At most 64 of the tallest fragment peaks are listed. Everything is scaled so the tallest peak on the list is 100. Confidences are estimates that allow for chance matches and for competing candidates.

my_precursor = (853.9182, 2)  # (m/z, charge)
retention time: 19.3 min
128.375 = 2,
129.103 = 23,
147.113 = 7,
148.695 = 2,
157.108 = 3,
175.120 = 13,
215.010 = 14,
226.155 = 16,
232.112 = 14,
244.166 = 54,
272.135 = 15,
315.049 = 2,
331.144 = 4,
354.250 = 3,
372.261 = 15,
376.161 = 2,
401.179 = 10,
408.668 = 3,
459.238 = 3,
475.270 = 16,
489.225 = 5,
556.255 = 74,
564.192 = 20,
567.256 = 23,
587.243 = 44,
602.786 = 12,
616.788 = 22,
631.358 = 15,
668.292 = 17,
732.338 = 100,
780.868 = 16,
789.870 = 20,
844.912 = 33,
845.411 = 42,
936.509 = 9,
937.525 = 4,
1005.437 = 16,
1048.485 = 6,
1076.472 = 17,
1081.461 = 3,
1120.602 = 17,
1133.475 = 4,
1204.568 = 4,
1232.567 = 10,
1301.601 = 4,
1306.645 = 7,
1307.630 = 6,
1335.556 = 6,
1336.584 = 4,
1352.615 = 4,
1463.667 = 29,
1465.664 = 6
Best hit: RDEGEPSPHAGVCKPK
Certainty: 99%
Alternative assignments: -
Modifications: none
Monoisotopic mass: 1705.8206 Da
Explained intensity: 74%
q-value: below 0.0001
Taxon: Mus musculus
Order not shown by the fragments: R1-D2, G4-E5, P6-S7, P8-H9
Peak identities: 732.338 b14++ | 244.166 y2+ | 587.243 b5+ | 845.411 prec-NH3++ | 844.912 prec-H2O++ | 1463.667 b14+ | 567.256 b11++ | 129.103 y1-H2O+ | 616.788 b12++ | 1120.602 y11+ | 668.292 b13++ | 1076.472 b10+ | 1005.437 b9+ | 226.155 y2-H2O+ | 475.270 y4+ | 780.868 b15++ | 372.261 y3+ | 631.358 y6+ | 272.135 b2+ | 232.112 int(CK) | 401.179 b3+ | 1232.567 b12+ | 936.509 y9+ | 147.113 y1+ | 1306.645 y13+ | 1335.556 b13+ | 1048.485 a10+ | 331.144 int(AGVC) | 1204.568 a12+ | 354.250 y3-H2O+

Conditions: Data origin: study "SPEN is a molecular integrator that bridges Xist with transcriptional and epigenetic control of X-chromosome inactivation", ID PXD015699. Organism of origin: Mus musculus. Sample details: material: nuclear extract; extract: GFP-trap immunoprecipitate. The sample was digested using trypsin. MS2 spectra: HCD, acquired on Q Exactive HF-X.